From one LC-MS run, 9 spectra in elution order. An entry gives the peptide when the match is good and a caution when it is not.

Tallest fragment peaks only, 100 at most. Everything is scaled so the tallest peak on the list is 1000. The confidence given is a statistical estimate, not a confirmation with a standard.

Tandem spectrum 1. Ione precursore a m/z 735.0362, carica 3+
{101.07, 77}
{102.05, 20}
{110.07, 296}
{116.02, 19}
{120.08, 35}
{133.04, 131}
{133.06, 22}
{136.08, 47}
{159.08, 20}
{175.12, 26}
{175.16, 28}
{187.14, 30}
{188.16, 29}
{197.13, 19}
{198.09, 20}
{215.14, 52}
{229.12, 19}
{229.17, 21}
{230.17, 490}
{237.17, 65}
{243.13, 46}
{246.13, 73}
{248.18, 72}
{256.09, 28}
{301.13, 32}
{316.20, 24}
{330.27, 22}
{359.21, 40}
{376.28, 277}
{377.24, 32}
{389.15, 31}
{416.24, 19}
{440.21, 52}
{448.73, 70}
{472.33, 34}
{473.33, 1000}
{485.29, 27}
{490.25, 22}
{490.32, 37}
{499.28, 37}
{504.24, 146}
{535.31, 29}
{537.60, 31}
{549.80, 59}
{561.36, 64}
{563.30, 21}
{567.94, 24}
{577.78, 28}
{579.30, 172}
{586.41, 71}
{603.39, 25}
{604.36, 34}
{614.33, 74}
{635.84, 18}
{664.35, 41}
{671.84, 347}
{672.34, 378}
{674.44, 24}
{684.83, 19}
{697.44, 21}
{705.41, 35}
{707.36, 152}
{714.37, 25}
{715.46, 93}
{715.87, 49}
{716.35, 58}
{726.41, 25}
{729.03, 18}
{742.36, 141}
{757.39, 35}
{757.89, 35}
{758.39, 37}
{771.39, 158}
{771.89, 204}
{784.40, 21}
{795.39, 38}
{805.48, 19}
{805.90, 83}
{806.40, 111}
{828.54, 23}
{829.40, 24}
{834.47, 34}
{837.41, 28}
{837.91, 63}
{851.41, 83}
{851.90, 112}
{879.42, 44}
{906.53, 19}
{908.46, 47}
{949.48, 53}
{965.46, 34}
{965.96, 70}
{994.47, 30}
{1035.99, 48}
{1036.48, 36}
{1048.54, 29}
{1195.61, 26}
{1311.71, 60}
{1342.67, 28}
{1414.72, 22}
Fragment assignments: y1+ +K[+229.1629] (376.28), y2+ +N (490.32), y3+ +N (604.36), y4+ +T (705.41), y6+ +DE (949.48), y7+ +V (1048.54), y8+ +F (1195.61), b3+ +[+229.1629]-SFD (579.30), b4+ +Y (742.36), b5+ +H (879.42), b5++ (440.21), b6++ +Q (504.24), b7++ +F (577.78), b9++ +VD (684.83), p-NH3+++ (729.03), Q immonium (101.07), E immonium (102.05), H immonium (110.07), F immonium (120.08), Y immonium (136.08), intact tag (230.17)
Matches: {"[+229.1629]-SFDYHQFVDETNNK[+229.1629] isolated at M+1": "high"}

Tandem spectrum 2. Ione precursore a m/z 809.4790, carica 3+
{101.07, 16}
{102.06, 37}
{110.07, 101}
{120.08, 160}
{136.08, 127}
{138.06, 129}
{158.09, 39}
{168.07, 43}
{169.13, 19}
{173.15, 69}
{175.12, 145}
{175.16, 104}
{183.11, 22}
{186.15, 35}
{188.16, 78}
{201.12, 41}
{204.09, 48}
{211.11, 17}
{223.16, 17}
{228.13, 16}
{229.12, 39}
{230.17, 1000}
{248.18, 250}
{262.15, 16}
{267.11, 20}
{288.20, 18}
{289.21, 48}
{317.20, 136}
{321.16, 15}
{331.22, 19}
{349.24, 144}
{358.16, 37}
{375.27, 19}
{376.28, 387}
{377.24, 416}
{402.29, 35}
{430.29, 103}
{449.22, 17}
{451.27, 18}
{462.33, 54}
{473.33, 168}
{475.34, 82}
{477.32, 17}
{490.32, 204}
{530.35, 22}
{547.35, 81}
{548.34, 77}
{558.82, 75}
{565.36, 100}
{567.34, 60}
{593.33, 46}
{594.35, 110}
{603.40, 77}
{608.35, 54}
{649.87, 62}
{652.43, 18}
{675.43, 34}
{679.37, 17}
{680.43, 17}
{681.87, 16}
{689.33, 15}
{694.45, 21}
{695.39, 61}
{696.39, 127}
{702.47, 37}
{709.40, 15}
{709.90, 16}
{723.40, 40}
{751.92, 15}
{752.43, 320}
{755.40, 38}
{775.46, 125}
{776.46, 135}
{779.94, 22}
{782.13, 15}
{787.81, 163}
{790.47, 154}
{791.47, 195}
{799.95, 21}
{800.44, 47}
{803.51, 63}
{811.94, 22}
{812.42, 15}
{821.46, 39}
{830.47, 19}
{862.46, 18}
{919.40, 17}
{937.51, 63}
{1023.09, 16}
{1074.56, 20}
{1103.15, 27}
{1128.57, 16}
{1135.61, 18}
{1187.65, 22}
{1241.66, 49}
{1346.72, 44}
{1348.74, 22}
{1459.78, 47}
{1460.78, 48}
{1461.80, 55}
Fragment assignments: y1+ +K[+229.1629] (376.28), y2+ +V (475.34), y3+ +Q (603.40), y4+ +V (702.47), y5+ +T (803.51), b1+ +[+229.1629]-S (317.20), b6++ (558.82), b7++ +V (608.35), b8++ +M[+15.9949] (681.87), b9++ +F (755.40), b10++ +L (811.94), b11++ +T (862.46), a1+ (289.21), p-CH4SO+++ (787.81), Q immonium (101.07), E immonium (102.06), F immonium (120.08), intact tag (230.17)
Matches: {"[+229.1629]-SPSK[+229.1629]EEVM[+15.9949]FLTVQVK[+229.1629] isolated at M+1": "fairly high"}

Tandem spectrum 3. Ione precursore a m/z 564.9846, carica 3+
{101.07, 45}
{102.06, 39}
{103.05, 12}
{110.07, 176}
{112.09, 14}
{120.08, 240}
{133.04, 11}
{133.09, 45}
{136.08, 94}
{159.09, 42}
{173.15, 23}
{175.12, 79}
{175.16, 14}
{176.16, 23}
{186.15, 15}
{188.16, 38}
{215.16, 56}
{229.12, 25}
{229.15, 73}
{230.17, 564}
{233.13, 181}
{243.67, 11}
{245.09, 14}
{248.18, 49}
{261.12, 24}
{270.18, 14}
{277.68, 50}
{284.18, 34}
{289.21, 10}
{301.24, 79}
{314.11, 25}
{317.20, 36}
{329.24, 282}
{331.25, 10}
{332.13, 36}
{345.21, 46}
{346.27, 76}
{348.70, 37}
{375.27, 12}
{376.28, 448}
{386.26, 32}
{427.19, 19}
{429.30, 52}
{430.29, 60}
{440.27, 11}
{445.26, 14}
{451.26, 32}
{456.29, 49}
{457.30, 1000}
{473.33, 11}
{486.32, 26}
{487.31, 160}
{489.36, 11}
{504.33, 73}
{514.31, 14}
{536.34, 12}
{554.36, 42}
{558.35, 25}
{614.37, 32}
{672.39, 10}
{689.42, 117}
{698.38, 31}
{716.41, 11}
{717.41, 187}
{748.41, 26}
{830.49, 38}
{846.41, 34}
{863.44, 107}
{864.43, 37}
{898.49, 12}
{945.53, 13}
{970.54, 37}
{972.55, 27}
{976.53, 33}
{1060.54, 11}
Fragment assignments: no assignments
Matches: not identified

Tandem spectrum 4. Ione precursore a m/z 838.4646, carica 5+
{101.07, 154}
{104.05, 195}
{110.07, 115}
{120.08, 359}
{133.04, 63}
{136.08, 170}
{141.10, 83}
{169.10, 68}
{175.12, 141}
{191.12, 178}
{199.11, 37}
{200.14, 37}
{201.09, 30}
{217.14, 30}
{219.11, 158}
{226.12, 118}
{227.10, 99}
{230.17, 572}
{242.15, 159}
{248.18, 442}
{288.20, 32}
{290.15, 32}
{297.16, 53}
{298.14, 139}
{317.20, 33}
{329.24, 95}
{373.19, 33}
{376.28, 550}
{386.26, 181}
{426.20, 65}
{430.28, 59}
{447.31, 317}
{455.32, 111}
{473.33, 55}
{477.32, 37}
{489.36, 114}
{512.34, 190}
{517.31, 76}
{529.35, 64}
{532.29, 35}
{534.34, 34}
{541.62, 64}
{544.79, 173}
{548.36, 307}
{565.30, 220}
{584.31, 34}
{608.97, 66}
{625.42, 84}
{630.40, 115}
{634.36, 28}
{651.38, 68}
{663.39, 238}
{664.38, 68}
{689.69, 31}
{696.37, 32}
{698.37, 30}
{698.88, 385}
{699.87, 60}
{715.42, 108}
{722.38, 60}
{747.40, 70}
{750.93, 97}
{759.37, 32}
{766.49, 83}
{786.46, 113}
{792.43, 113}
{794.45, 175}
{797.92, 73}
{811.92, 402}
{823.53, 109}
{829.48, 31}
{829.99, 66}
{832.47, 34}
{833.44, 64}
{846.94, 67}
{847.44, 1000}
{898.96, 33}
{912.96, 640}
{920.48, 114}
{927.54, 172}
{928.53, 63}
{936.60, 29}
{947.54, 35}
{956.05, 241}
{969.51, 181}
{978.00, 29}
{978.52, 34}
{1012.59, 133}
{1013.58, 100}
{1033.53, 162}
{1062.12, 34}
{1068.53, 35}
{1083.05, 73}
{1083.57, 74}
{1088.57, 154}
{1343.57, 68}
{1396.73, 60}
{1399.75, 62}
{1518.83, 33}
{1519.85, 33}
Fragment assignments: y1+ +K[+229.1629] (376.28), y2+ +A (447.31), y3+ +T (548.36), y4+ +D (663.39), y5+ +E (792.43), y7+ +GA (920.48), y9+ +PA (1088.57), y9++ (544.79), y14++ (927.54), y15++ +G (956.05), y16++ +L (1012.59), y17++ +V (1062.12), y2-NH3+ (430.28), y15-NH3++ (947.54), internal-PAG (226.12), internal-PAGA (297.16), internal-AEP (298.14), internal-MLQ (373.19), internal-PAGAE (426.20), internal-GPK[+229.1629] (512.34), internal-LGPK[+229.1629] (625.42), Q immonium (101.07), M immonium (104.05), H immonium (110.07), intact tag (230.17)
Matches: {"[+229.1629]-ARVHVSEEGAEPEAMLQVLGPK[+229.1629]PTLPAGAEDTAK[+229.1629] isolated at M+2": "fairly high"}

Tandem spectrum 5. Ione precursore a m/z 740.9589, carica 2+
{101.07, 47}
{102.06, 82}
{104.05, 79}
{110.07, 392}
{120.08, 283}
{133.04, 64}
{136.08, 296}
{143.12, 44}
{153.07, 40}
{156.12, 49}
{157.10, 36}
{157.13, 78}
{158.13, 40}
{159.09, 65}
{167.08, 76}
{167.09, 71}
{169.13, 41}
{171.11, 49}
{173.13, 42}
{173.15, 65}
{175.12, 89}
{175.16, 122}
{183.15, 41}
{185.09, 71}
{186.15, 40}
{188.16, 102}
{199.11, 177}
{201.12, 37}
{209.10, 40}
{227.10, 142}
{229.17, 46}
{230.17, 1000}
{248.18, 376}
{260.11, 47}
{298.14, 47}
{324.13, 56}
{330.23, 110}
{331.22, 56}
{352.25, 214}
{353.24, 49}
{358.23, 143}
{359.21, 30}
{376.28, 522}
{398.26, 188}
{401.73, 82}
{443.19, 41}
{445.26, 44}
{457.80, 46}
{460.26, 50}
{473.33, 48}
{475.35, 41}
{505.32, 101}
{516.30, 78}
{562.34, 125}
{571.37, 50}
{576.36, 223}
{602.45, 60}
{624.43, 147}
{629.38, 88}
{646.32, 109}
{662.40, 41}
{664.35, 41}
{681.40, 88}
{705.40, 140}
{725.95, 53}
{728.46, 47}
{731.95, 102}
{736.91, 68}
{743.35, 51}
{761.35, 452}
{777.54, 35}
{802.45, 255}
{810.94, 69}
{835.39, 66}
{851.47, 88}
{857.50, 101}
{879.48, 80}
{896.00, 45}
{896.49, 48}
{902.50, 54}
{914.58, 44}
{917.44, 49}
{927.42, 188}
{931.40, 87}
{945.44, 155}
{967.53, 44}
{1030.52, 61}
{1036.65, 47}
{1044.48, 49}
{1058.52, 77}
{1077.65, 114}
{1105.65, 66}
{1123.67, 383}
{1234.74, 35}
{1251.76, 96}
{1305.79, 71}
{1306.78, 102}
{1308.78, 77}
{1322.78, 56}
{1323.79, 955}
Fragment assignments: y1+ +K[+229.1629] (376.28), y3+ +LL (602.45), y7+ (1036.65), b1+ +[+229.1629]-Q (358.23), b2+ +S (445.26), b3+ +A (516.30), b4+ +L (629.38), b5+ +V (728.46), b6+ +E[+21.9819] (879.48), b8+ +LL (1105.65), a1+ (330.23), a8+ (1077.65), p-H2O++ (731.95), Q immonium (101.07), intact tag (230.17)
Matches: {"[+229.1629]-QSALVELLK[+229.1629] and a sodium ion in place of a proton (+21.982 Da), position not fixed by the fragments": "medium"}

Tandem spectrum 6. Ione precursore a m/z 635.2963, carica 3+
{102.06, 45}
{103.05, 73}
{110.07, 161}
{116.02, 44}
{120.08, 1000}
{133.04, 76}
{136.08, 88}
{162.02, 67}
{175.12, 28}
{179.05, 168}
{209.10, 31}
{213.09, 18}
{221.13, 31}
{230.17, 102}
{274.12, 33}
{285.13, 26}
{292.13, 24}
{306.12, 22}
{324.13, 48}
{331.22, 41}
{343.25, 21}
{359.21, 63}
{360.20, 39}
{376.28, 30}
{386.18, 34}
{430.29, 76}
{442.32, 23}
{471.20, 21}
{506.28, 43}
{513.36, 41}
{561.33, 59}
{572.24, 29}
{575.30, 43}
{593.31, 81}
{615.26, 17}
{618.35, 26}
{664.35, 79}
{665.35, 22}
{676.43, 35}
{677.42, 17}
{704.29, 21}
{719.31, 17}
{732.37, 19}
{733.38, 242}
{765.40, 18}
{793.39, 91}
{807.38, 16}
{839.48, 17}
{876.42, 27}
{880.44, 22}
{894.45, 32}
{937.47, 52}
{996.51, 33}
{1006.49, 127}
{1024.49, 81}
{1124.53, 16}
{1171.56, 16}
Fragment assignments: y1+ +C[+57.0215] (179.05), y2+ +L (292.13), y5+ +HAD (615.26), b1+ +[+229.1629]-E (359.21), b2+ +F (506.28), b3+ +S (593.31), b4+ +A (664.35), b5+ +E (793.39), b6+ +T (894.45), b3-H2O+ (575.30), b6-H2O+ (876.42), a1+ (331.22), a5+ (765.40), internal-HA (209.10), internal-FH (285.13), internal-HAD (324.13), internal-TFH (386.18), internal-FHAD (471.20), E immonium (102.06), H immonium (110.07), F immonium (120.08), C(cam) immonium (133.04), intact tag (230.17)
Matches: {"[+229.1629]-EFSAETFTFHADLC[+57.0215]": "high"}

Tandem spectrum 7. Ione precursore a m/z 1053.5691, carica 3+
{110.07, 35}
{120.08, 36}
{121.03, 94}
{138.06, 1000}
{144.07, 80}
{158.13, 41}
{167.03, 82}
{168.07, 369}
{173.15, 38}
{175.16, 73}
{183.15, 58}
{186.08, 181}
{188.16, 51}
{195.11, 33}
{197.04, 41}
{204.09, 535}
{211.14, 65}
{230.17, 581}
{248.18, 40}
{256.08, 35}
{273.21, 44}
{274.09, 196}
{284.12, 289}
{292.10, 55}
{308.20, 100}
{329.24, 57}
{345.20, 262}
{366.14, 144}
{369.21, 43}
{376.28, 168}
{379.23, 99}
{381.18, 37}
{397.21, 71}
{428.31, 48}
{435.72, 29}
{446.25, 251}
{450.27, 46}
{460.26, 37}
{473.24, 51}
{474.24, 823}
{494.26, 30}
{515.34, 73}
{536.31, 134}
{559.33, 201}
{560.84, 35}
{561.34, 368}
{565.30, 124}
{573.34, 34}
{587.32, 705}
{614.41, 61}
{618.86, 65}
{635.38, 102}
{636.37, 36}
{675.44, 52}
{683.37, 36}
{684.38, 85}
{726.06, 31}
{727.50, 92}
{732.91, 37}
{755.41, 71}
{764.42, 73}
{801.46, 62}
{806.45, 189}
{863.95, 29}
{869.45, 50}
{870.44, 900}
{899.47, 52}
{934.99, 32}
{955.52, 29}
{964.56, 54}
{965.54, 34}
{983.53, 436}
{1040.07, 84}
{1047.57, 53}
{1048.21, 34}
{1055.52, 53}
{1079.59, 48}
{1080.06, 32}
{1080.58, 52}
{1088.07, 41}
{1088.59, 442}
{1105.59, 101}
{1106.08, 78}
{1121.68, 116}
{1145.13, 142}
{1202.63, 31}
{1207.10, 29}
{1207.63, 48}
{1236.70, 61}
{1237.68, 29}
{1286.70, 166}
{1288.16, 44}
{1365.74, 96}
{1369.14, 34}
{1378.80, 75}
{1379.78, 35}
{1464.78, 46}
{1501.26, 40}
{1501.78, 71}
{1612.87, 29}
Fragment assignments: y1+ +K[+229.1629] (376.28), y2+ +C[+57.0215] (536.31), y3+ +V (635.38), y4+ +E (764.42), y5+ +K[+229.1629] (1121.68), y5++ (561.34), y6+ +D (1236.70), y6++ (618.86), y7+ +E (1365.74), y7++ (683.37), y8++ +V (732.91), y9++ +F (806.45), y10++ +D (863.95), y11++ +A (899.47), y12++ +A (934.99), y14++ +PL (1040.07), y15++ +P (1088.59), y16++ +L (1145.13), y19++ +PAD (1286.70), b1+ +[+229.1629]-D (345.20), b2+ +E (474.24), b3+ +L (587.32), b4+ +P (684.38), b5+ +A (755.41), b6+ +D (870.44), b7+ +L (983.53), b8+ +P (1080.58), y15-H2O++ (1079.59), y15-NH3++ (1080.06), a2+ (446.25), a3+ (559.33), p-H2O+++ (1047.57), internal-LP-CO (183.15), internal-PP (195.11), internal-LP (211.14), internal-PAD (284.12), internal-LPP (308.20), internal-PPLA (379.23), internal-LPAD (397.21), internal-PPLAA (450.27), internal-PADLP (494.26), internal-PPLAAD (565.30), F immonium (120.08), intact tag (230.17)
Matches: {"[+229.1629]-DELPADLPPLAADFVEDK[+229.1629]EVC[+57.0215]K[+229.1629]": "medium"}

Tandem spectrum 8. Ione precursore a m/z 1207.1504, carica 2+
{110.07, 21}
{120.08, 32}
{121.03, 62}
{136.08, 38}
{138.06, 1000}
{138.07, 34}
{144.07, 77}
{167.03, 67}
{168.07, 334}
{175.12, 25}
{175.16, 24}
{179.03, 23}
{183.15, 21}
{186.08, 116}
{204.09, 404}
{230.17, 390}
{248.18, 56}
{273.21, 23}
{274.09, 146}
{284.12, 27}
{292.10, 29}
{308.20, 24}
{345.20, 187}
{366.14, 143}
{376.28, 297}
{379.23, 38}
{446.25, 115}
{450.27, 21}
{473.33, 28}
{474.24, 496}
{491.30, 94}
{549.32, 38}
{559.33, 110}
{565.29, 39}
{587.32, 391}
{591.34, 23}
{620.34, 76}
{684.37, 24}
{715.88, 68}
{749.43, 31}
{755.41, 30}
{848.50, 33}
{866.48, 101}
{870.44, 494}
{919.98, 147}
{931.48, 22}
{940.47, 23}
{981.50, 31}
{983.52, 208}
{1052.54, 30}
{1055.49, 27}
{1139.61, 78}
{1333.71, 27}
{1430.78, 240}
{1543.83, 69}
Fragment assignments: y1+ +K[+229.1629] (376.28), y2+ +D (491.30), y3+ +E (620.34), y5+ +FV (866.48), y6+ +D (981.50), y7+ +A (1052.54), y10+ +PLA (1333.71), y11+ +P (1430.78), y11++ (715.88), y12+ +L (1543.83), b1+ +[+229.1629]-D (345.20), b2+ +E (474.24), b3+ +L (587.32), b4+ +P (684.37), b5+ +A (755.41), b6+ +D (870.44), b7+ +L (983.52), a2+ (446.25), a3+ (559.33), internal-PAD (284.12), internal-LPP (308.20), internal-PPLA (379.23), internal-PPLAA (450.27), internal-PPLAAD (565.29), F immonium (120.08), intact tag (230.17)
Matches: {"[+229.1629]-DELPADLPPLAADFVEDK[+229.1629]": "medium"}

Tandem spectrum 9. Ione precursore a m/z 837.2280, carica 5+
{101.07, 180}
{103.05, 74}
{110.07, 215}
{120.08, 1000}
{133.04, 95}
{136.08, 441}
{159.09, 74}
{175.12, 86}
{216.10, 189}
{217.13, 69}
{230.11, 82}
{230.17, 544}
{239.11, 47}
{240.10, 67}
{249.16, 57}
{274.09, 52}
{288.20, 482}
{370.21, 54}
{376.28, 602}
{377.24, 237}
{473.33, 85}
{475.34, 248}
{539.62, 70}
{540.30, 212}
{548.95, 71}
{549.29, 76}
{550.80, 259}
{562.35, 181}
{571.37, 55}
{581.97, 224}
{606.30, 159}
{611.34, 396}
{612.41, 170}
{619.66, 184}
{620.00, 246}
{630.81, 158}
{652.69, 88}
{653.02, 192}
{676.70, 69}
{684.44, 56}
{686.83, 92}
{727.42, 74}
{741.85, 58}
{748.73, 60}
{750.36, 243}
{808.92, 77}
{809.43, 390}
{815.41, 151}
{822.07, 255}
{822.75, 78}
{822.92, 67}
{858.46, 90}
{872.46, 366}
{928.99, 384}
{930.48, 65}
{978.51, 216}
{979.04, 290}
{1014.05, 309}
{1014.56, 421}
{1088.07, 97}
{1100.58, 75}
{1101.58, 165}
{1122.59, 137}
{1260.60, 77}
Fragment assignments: y1+ +K[+229.1629] (376.28), y2+ +V (475.34), y3+ +H (612.41), y4+ +D (727.42), y7+ +PFE (1100.58), y7++ (550.80), y8+ +C[+57.0215] (1260.60), y8++ (630.81), y11++ +LQQ (815.41), b1+ +[+229.1629]-F (377.24), b3+ +ND (606.30), b12++ (822.92), b12+++ (548.95), b13++ +V (872.46), b13+++ (581.97), b14++ +L (928.99), b14+++ (619.66), b15++ +V (978.51), b15+++ (652.69), b16++ +A (1014.05), y10-NH3++ (750.36), b18-NH3++ (1122.59), internal-LQQ (370.21), Q immonium (101.07), H immonium (110.07), F immonium (120.08), C(cam) immonium (133.04), Y immonium (136.08), intact tag (230.17), b14+++ 13C (620.00), b15+++ 13C (653.02), b16++ 13C (1014.56)
Matches: {"[+229.1629]-FNDLGEEHFRGLVLVAFSQ[+0.9840]YLQQC[+57.0215]PFEDHVK[+229.1629]": "very low", "[+229.1629]-FNDLGEEHFRGLVLVAFSQYLQQ[+0.9840]C[+57.0215]PFEDHVK[+229.1629]": "very low"}
Same sequence; the site is what is uncertain.

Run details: Sample origin: Felis catus. The study looks for serum protein biomarkers of feline primary cardiomyopathy with congestive heart failure. Serum from cats with cardiomyopathy and congestive heart failure, cats with asymptomatic cardiomyopathy and healthy cats was compared by TMT-based quantitative proteomics. Each run is a TMT sixplex pool of five samples plus a pooled internal standard. Sample conditions: material: serum. Digestion enzyme: trypsin. Instrument: Q Exactive.